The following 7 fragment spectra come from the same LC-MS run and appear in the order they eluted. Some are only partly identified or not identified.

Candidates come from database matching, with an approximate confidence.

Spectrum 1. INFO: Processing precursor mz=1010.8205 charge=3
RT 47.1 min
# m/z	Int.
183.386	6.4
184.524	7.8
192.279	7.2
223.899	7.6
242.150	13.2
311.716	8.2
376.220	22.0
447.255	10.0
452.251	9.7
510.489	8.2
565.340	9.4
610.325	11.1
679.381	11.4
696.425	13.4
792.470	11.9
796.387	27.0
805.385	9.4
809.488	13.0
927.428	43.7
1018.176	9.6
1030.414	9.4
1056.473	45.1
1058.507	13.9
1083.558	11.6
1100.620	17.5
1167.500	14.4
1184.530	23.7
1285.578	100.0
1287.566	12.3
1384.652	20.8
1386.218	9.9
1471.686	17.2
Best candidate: GLALNLNLQYAN[Deamidated]GNTSVTQEMDAYASAAK as its M+1 isotope
Reliability: likely
Next best: GLALNLNLQYANGN[Deamidated]TSVTQEMDAYASAAK as its M+1 isotope - long shot; GLALNLNLQYAN[Deamidated]GN[Deamidated]TSVTQEMDAYASAAK - long shot
Deamidation and a 13C precursor both add about 1 Da.
Species: Ferrimicrobium acidiphilum
Assigned peaks, assuming the first: 242.150 (b3) | 376.220 (y4) | 447.255 (y5) | 452.251 (b5-NH3) | 565.340 (b6-NH3) | 610.325 (y6) | 679.381 (b7-NH3) | 792.470 (b8-NH3) | 796.387 (y8) | 809.488 (b8) | 927.428 (y9) | 1056.473 (y10) | 1100.620 (b10) | 1167.500 (y11-NH3) | 1184.530 (y11) | 1285.578 (y12) | 1384.652 (y13) | 1471.686 (y14)

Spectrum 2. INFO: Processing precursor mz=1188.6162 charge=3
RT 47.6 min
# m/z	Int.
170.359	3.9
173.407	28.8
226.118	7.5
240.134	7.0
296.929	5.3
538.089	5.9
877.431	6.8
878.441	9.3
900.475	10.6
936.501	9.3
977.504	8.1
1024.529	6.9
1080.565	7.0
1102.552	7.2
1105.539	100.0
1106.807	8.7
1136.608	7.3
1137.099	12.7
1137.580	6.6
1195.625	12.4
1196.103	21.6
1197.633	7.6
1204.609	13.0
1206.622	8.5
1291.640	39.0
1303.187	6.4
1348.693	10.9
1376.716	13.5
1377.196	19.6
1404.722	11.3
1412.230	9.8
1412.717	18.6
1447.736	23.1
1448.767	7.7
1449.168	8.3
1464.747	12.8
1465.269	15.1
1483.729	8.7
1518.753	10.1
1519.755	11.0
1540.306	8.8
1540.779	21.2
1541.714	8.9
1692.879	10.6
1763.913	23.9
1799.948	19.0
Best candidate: AVSLLNAAAGN[Deamidated]GIAHTMVAPALNLSVPMWGLSGTEK as its M+1 isotope
Reliability: likely
Next best: AVSLLNAAAGN[Deamidated]GIAHTMVAPALN[Deamidated]LSVPMWGLSGTEK - long shot; AVSLLN[Deamidated]AAAGN[Deamidated]GIAHTMVAPALNLSVPMWGLSGTEK - long shot
Species: Ferrimicrobium acidiphilum
Assigned peaks, assuming the first: 240.134 (b3-H2O) | 877.431 (y8) | 878.441 (y8+i) | 900.475 (y17^2) | 1105.539 (y10) | 1136.608 (b24^2) | 1204.609 (y11) | 1291.640 (y12) | 1376.716 (y27^2) | 1404.722 (y13) | 1412.230 (y28^2) | 1447.736 (y29^2) | 1465.269 (b30^2) | 1518.753 (y14) | 1519.755 (y14+i) | 1692.879 (b18) | 1763.913 (b19) | 1799.948 (y17)

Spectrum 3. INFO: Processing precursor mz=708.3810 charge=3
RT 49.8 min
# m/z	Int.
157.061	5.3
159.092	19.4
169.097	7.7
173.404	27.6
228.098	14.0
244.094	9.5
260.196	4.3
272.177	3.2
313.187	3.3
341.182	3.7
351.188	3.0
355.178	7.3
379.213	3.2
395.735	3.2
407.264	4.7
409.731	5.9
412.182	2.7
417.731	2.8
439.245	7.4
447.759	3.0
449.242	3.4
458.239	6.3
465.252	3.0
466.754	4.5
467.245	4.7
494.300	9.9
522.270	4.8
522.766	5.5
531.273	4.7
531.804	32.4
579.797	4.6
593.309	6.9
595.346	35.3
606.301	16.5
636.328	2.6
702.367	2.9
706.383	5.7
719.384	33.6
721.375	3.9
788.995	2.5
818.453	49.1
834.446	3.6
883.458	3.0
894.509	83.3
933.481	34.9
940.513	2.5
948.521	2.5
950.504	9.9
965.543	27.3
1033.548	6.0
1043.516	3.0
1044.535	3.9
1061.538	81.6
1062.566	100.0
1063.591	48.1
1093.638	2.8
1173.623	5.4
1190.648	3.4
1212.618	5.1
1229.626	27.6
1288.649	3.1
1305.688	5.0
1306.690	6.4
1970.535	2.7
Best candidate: [Formyl]-QALQHLVDQPAWITSFLK
Reliability: very likely
Modified residues: formylation on the N-terminus
Precursor error: +0.0 ppm
Explained intensity: 71%
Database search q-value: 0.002
Species: Ferrimicrobium acidiphilum
Order taken from the database: Q4-H5, W12-I13, L17-K18
Assigned peaks: 157.061 (b1) | 159.092 (immonium W) | 169.097 (int. PA) | 228.098 (b2) | 244.094 (int. DQ) | 260.196 (y2) | 313.187 (a3) | 341.182 (b3) | 351.188 (b6-H2O^2) | 355.178 (int. PAW) | 407.264 (y3) | 409.731 (b7^2) | 412.182 (int. DQPA) | 439.245 (y7-NH3^2) | 447.759 (y7^2) | 449.242 (int. ITSF) | 458.239 (b8-H2O^2) | 467.245 (b8^2) | 494.300 (y4) | 522.270 (b9-H2O^2) | 522.766 (b9-NH3^2) | 531.273 (b9^2) | 531.804 (y9^2) | 579.797 (b10^2) | 595.346 (y5) | 606.301 (b5) | 719.384 (b6) | 818.453 (b7) | 883.458 (y15-NH3^2) | 894.509 (y7) | 933.481 (b8) | 948.521 (y16^2) | 965.543 (y8) | 1033.548 (a9) | 1043.516 (b9-H2O) | 1061.538 (b9) | 1173.623 (y10-NH3) | 1190.648 (y10) | 1229.626 (b11) | 1288.649 (y11-NH3) | 1305.688 (y11) | 1306.690 (y11+i)

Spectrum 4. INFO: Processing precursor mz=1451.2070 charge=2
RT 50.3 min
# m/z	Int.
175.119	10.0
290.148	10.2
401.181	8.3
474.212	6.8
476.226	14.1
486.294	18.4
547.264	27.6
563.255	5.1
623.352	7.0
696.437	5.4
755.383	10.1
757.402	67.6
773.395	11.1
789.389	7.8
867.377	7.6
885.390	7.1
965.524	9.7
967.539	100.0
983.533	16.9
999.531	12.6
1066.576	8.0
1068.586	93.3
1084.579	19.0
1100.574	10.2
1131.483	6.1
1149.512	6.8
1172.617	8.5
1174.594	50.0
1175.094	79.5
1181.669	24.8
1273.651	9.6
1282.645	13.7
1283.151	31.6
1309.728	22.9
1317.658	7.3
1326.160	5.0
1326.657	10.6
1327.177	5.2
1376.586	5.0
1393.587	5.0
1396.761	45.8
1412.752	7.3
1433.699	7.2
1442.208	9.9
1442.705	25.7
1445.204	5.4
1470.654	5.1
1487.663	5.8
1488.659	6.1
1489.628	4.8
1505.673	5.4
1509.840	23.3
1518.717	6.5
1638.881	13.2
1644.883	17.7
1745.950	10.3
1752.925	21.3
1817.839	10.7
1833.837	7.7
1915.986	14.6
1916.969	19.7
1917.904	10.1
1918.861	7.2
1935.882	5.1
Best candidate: SYSPTW[Oxidation]FTYNELSQITPLPIAWDR
Reliability: toss-up
Next best: SYSP[Oxidation]TWFTYNELSQITPLPIAWDR - long shot
The doubt is over which residue is modified.
Assigned peaks, assuming the first: 175.119 (y1) | 290.148 (y2) | 401.181 (int. PTW[Oxidation]) | 476.226 (y3) | 547.264 (y4) | 757.402 (y6) | 867.377 (b7-H2O) | 885.390 (b7) | 967.539 (y8) | 1068.586 (y9) | 1131.483 (b9-H2O) | 1174.594 (y19-H2O^2) | 1175.094 (y19-NH3^2) | 1181.669 (y10) | 1273.651 (y21-H2O^2) | 1282.645 (y21^2) | 1283.151 (y21^2+i) | 1309.728 (y11) | 1317.658 (y22-NH3^2) | 1326.160 (y22^2) | 1326.657 (y22^2+i) | 1396.761 (y12) | 1442.208 (precursor-H2O^2) | 1442.705 (precursor-NH3^2) | 1487.663 (b12-H2O) | 1488.659 (b12-H2O+i) | 1505.673 (b12) | 1509.840 (y13) | 1638.881 (y14) | 1752.925 (y15) | 1833.837 (b15) | 1915.986 (y16)

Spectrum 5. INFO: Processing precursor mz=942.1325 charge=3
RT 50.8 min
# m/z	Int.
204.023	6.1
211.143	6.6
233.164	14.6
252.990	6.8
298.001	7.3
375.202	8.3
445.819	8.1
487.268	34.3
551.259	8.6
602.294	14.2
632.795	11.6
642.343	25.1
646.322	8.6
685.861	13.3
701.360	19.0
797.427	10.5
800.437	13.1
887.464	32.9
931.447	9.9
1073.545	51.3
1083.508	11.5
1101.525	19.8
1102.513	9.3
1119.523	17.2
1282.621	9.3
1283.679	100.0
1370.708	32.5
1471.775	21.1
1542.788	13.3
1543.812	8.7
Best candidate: FLNAQ[Deamidated]AGDLSTYATSPIWSVVDGPWK
Reliability: very likely
Next best: FLN[Deamidated]AQAGDLSTYATSPIWSVVDGPWK - long shot
The doubt is over which residue is modified.
Modified residues: deamidation on Q5
Precursor error: +0.0 ppm
Explained intensity: 86%
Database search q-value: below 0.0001
Species: Ferrimicrobium acidiphilum
Order taken from the database: F1-L2, A4-A6, G7-L9, S10-T11, P16-I17, G23-K26
Assigned peaks, assuming the first: 211.143 (int. PI) | 233.164 (a2) | 375.202 (b3) | 487.268 (y4) | 602.294 (y5) | 642.343 (y11^2) | 646.322 (b6) | 685.861 (y12^2) | 701.360 (y6) | 800.437 (y7) | 887.464 (y8) | 931.447 (b9) | 1073.545 (y9) | 1101.525 (b11-H2O) | 1102.513 (b11-NH3) | 1119.523 (b11) | 1282.621 (y24^2) | 1283.679 (y11) | 1370.708 (y12) | 1471.775 (y13) | 1542.788 (y14)

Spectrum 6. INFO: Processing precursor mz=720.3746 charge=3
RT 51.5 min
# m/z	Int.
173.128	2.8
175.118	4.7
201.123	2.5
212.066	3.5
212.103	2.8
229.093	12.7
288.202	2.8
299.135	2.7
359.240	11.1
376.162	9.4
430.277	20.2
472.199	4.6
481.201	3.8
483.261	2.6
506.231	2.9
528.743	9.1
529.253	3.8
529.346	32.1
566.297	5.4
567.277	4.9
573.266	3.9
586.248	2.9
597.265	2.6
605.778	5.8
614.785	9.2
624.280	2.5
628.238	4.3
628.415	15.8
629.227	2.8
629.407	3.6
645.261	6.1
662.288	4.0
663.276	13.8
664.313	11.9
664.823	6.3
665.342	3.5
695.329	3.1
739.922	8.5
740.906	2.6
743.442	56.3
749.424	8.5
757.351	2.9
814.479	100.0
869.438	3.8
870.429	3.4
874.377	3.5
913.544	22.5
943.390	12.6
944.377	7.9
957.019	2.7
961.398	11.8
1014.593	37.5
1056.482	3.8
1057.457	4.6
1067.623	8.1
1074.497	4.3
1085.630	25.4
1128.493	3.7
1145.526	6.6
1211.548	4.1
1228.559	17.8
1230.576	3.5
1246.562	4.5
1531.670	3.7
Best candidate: NNFGTQ[Deamidated]PNSLATVADVVAALR
Reliability: toss-up
Next best: NNFGTQPN[Deamidated]SLATVADVVAALR - toss-up
The doubt is over which residue is modified.
Species: Ferrimicrobium acidiphilum
Assigned peaks, assuming the first: 173.128 (int. SL-CO) | 175.118 (y1) | 201.123 (int. SL) | 212.066 (b2-NH3) | 212.103 (int. PN) | 229.093 (b2) | 288.202 (y2) | 299.135 (int. PNS) | 359.240 (y3) | 376.162 (b3) | 430.277 (y4) | 529.346 (y5) | 628.415 (y6) | 645.261 (b6-H2O) | 663.276 (b6) | 739.922 (y15-H2O^2) | 743.442 (y7) | 814.479 (y8) | 874.377 (b8) | 913.544 (y9) | 943.390 (b9-H2O) | 944.377 (b9-NH3) | 957.019 (y19-H2O^2) | 961.398 (b9) | 1014.593 (y10) | 1056.482 (b10-H2O) | 1057.457 (b10-NH3) | 1067.623 (y11-H2O) | 1074.497 (b10) | 1085.630 (y11) | 1128.493 (b11-NH3) | 1145.526 (b11) | 1228.559 (b12-H2O) | 1246.562 (b12)

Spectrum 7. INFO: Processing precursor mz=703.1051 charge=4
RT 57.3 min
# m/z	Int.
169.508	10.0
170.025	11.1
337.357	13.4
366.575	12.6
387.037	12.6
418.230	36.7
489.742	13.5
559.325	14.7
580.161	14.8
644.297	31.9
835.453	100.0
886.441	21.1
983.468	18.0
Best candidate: VDTEAQPELAQAFQ[Deamidated]IMSIPTLMAFR as its M+1 isotope
Reliability: long shot
Next best: VDTEAQPELAQ[Deamidated]AFQIMSIPTLMAFR as its M+1 isotope - long shot
Assigned peaks, assuming the first: 418.230 (y7^2) | 644.297 (b6) | 835.453 (y7) | 983.468 (b9)

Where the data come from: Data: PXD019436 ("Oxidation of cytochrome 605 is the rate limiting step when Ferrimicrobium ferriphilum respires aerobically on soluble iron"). Sample origin: Ferrimicrobium acidiphilum DSM 19497. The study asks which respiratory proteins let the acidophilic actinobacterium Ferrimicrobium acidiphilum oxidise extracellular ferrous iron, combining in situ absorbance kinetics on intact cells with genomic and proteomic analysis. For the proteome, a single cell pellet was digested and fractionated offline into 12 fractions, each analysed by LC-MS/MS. Sample details: strain: DSM 19497; material: cells. Digestion enzyme: trypsin. Instrument and fragmentation method: Orbitrap Fusion, HCD.